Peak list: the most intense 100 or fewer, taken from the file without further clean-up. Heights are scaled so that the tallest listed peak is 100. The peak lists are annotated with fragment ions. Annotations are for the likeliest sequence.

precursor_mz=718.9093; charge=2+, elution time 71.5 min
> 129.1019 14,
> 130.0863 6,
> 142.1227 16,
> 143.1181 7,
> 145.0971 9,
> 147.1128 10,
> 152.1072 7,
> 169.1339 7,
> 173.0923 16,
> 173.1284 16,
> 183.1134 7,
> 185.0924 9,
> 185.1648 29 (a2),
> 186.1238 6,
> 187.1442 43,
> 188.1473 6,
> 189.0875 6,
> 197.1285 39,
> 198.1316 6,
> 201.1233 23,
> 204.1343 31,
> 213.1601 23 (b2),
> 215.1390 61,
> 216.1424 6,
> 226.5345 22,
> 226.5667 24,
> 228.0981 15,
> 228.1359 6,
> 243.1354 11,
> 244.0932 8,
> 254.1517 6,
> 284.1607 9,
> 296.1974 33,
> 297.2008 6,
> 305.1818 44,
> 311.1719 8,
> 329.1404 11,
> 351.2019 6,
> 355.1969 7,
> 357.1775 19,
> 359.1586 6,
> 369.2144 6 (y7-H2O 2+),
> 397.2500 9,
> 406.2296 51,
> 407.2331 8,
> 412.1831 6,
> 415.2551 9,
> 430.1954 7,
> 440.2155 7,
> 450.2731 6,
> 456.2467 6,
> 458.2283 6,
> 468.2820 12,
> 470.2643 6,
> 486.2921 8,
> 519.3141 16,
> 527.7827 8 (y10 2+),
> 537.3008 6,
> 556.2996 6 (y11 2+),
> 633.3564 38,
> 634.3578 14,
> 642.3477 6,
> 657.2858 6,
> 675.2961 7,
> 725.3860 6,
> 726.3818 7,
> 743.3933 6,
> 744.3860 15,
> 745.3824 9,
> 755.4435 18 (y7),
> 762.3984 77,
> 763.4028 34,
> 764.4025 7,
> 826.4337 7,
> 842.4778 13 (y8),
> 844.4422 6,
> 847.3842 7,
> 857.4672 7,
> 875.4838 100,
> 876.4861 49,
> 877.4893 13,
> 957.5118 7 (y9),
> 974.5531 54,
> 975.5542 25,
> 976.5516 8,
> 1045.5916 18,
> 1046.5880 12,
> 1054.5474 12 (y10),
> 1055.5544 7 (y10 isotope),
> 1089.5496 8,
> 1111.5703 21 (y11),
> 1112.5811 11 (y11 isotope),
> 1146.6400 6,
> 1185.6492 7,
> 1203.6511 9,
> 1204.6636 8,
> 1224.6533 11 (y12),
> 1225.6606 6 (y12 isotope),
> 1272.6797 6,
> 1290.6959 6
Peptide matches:
- LVLGPDSPALLEGR | probable, 90%
PTMs: none
Molecular formula: C64H109N17O20
Mass error: +0.4 ppm
Matched intensity: 12%
Cleavages seen: 6 of 13
Precursor neutral mass: 1435.804 Da

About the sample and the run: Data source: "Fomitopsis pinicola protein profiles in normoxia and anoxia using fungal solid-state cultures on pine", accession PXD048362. The sample is from Fomitopsis pinicola. enzyme=trypsin. The experiment used Orbitrap Exploris 480 as its mass spectrometer.